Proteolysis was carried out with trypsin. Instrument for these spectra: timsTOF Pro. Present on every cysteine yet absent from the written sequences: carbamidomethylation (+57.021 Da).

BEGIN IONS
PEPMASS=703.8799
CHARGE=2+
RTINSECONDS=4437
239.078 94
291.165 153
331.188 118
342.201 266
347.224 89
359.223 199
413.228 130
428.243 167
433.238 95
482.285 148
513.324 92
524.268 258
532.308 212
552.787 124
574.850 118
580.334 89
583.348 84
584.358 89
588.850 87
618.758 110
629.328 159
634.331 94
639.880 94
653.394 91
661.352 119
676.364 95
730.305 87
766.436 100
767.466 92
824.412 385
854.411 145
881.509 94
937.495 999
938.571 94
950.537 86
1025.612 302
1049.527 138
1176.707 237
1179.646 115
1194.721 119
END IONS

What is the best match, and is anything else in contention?
DILQLYELQSGK
Est. probability: 99%
Competing matches: none

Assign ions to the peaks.
937.495 → y8
824.412 → y7
342.201 → b3
532.308 → y5
291.165 → y3
661.352 → y6
583.348 → b5

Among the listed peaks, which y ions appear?
y3, y5, y6, y7 and y8.

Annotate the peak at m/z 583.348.
m/z 583.348 is due to b5, that is, the first 5 residues (DILQL), charge 1+.

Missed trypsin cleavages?
Zero.

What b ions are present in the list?
b3 and b5.